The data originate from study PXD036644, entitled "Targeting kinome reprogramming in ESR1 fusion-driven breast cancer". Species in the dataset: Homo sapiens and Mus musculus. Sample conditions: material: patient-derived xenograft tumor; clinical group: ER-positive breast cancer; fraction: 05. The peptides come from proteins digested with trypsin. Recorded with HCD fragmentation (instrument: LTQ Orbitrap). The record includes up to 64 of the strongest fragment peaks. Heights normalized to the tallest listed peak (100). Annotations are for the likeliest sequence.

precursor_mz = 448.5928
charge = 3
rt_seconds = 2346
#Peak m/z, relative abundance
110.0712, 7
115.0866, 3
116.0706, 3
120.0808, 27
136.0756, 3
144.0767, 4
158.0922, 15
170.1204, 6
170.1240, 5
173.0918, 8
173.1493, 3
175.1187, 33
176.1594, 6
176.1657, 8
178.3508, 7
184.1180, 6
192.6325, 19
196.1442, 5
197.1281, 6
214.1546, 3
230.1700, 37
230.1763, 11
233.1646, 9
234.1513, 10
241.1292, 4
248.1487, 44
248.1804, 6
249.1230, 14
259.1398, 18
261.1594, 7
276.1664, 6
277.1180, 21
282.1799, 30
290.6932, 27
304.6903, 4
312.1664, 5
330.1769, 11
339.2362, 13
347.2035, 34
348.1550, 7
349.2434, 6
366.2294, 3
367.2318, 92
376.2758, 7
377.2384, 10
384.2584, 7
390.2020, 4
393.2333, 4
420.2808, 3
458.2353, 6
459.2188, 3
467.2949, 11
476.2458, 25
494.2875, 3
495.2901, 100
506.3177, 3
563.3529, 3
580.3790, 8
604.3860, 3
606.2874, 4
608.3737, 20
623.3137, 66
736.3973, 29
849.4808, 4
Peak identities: 175.1187 = y(1) | 276.1664 = y(2) | 347.2035 = y(3) | 476.2458 = y(4) | 623.3137 = y(5) | 736.3973 = y(6) | 849.4808 = y(7) | 367.2318 = b(1) | 184.1180 = b(1)++ | 495.2901 = b(2) | 248.1487 = b(2)++ | 608.3737 = b(3) | 304.6903 = b(3)++ | 158.0922 = y(1)-NH3 | 259.1398 = y(2)-NH3 | 330.1769 = y(3)-NH3 | 458.2353 = y(4)-H2O | 459.2188 = y(4)-NH3 | 606.2874 = y(5)-NH3 | 339.2362 = a(1) | 467.2949 = a(2) | 580.3790 = a(3) | 173.0918 = internal AT | 233.1646 = internal IF-CO | 249.1230 = internal FE-CO | 261.1594 = internal IF | 277.1180 = internal FE | 348.1550 = internal FEA | 390.2020 = internal IFE | 110.0712 = imm H | 120.0808 = imm F | 230.1700 = tag ion
Leading candidate: [TMT6plex]-HQIIFEATR, confident, 99%
Precursor mass error: +0.4 ppm; Explained intensity: 75%; Bonds covered: 8 of 8; Protein's organism: Mus musculus; Order taken from the database: none